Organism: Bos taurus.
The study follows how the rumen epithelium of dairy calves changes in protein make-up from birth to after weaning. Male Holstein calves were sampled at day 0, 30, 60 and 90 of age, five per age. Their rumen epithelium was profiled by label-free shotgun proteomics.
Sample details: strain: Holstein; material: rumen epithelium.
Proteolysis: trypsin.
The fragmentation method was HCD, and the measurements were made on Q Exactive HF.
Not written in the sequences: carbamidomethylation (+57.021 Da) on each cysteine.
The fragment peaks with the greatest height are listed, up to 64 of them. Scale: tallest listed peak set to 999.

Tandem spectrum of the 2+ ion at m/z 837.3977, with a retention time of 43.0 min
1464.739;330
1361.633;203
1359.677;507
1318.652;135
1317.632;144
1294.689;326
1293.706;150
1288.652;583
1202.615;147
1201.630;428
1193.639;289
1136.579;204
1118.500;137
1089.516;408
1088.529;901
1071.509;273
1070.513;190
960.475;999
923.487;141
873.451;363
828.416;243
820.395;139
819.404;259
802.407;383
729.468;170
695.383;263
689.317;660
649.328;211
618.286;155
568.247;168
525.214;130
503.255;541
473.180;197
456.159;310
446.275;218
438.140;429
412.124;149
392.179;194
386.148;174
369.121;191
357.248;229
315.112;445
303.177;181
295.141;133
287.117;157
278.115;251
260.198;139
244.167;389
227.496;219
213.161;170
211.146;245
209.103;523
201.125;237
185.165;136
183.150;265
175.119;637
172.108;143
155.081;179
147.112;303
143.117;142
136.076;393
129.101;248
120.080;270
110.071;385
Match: (+26.02)-QCASLQSAIADAEQR (highly likely)
PTMs: an acetaldehyde adduct on the N-terminus; Precursor mass error: -1.8 ppm; Share of listed intensity explained: 48%; Bonds covered: 13 of 14; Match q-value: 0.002; Neutral mass: 1672.781 Da
Matched peaks: 155.081: b1; 175.119: y1; 201.125: int. SL; 287.117: a2; 303.177: y2; 315.112: b2; 369.121: b3-NH3; 386.148: b3; 456.159: b4-NH3; 473.180: b4; 503.255: y4; 568.247: b5-H2O; 618.286: y5; 689.317: y6; 802.407: y7; 873.451: y8; 960.475: y9; 1070.513: y10-H2O; 1071.509: y10-NH3; 1088.529: y10; 1201.630: y11; 1288.652: y12; 1359.677: y13